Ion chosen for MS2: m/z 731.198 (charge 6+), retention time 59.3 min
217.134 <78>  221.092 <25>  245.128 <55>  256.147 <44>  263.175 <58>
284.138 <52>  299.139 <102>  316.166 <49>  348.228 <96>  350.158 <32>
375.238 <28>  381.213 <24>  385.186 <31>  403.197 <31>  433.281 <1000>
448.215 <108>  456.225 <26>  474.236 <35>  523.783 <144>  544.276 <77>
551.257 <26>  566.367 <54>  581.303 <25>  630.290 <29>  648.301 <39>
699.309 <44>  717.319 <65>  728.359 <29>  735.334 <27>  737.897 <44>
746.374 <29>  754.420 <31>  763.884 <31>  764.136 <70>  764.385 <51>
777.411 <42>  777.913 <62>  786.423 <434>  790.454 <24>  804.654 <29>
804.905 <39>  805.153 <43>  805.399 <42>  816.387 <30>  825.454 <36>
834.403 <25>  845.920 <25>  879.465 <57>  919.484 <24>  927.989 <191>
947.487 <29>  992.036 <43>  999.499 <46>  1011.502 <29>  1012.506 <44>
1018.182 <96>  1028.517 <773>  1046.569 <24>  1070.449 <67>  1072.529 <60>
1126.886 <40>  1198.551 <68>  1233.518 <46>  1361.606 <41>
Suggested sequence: GIPFASASSSVYYGSYSRPYGSDKPWPSLLDKEREESLR (0.90)
Mods: none
Monoisotopic mass: 4381.1291 Da
Intensity explained: 29%
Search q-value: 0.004
Protein match: NF-kappa-B-activating protein (NKAP, Q8N5F7)
Taxon: Homo sapiens
Ions assigned:
y13++: 786.423
y15++: 927.989
y8++: 523.783
y26+++: 1018.182
y13-NH3++: 777.913
y27+++: 1072.529
y14++: 879.465
int PFA: 316.166
y12++: 737.897
y16++: 992.036
y13-H2O++: 777.411
y28+++: 1126.886
int PYGSDK: 648.301
int PFASA: 474.236
int PFAS: 403.197
precursor-NH3^6: 728.359
y3: 375.238
y9++: 581.303
y8: 1046.569
y15-NH3++: 919.484

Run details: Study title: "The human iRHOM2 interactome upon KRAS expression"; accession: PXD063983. The sample analysed here came from Homo sapiens. The sample: material: cells (anti-HA immunoprecipitate); genotype: empty vector; treatment: KRAS G12V expression; medium: DMEM high glucose with 10% FBS; extract: anti-HA pull-down, on-bead tryptic digest. Protease for the digest: trypsin. The peptide ions were fragmented by HCD; the mass spectrometer was Q Exactive.